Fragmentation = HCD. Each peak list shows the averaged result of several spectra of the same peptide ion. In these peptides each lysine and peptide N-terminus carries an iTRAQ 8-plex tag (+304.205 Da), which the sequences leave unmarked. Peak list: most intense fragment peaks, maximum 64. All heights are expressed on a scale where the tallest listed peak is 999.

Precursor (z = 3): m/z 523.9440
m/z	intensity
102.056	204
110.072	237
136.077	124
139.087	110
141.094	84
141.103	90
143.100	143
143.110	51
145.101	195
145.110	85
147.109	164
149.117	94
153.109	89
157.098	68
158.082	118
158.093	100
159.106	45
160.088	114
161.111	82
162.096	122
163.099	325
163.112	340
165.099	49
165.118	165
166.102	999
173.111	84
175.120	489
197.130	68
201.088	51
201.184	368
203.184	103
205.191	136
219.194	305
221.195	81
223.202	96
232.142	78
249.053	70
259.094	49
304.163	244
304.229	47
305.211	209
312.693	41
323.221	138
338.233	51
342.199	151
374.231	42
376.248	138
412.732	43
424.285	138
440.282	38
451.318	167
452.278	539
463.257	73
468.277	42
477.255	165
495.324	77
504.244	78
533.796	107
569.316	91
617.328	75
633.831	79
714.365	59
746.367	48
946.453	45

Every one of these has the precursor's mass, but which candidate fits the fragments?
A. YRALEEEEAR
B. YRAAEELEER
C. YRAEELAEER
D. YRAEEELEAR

Answer: C

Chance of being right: 99%
Peaks accounted for: y1 at 175.120, y2 at 304.163, tag ion at 305.211, Imm-E at 102.056, b5 2+ at 477.255, Imm-Y at 136.077, b6 2+ at 533.796, y1-NH3 at 158.093, b7 2+ at 569.316, b8 2+ at 633.831, y4 at 504.244, y5 at 617.328, y6 at 746.367, y8 at 946.453, b4 2+ at 412.732, b1 at 468.277, b2 2+ at 312.693, a1 at 440.282